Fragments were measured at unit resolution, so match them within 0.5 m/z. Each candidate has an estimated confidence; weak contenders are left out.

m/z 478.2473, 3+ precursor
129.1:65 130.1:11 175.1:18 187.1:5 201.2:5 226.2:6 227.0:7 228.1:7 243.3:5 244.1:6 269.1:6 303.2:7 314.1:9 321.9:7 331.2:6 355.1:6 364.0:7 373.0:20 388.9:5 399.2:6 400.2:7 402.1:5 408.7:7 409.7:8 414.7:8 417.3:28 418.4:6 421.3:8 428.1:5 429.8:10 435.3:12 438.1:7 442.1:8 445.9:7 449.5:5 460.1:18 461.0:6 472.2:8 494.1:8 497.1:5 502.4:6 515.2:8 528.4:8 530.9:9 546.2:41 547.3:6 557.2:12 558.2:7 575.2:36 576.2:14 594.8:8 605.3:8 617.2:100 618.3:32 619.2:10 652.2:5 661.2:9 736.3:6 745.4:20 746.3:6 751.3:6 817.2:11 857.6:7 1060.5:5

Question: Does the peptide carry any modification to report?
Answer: Affirmative: acetylation on the N-terminus.

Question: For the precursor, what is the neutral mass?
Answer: The value is 1431.720 Da, the product of (m/z − 1.00728) and 3.

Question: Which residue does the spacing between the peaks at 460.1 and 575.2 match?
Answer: Observed difference: 115.1. Matching residue: aspartate (D). Residue mass: 115.0.

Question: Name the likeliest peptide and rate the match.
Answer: [Acetyl]-SDKSDLKAELER, probability 99%

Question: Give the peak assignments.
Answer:
m/z 175.1: y1
m/z 187.1: b3 2+
m/z 227.0: b2-H2O
m/z 355.1: b3-H2O
m/z 373.0: b3 or y6 2+
m/z 399.2: y3-H2O
m/z 408.7: b7 2+
m/z 417.3: y3
m/z 418.4: y3 13C
m/z 429.8: y7 2+
m/z 435.3: b8-H2O 2+ or y11 3+
m/z 442.1: b4-H2O
m/z 460.1: b4
m/z 461.0: b4 13C
m/z 472.2: p-H2O 3+
m/z 530.9: y9 2+
m/z 546.2: y4
m/z 547.3: y4 13C
m/z 557.2: b5-H2O
m/z 575.2: b5
m/z 576.2: b5 13C
m/z 594.8: y10 2+
m/z 617.2: y5
m/z 618.3: y5 13C
m/z 652.2: y11 2+
m/z 745.4: y6
m/z 746.3: y6 13C
m/z 1060.5: y9

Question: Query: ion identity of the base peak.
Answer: m/z 617.2: y5, the last 5 residues (AELER), charge 1+.

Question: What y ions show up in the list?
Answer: y1, y3, y4, y5, y6, y7, y9, y10 and y11.

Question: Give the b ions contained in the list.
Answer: b3, b4, b5 and b7.

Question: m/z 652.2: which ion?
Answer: Peak m/z 652.2 -> y11 2+: the last 11 residues (DKSDLKAELER), charge 2+.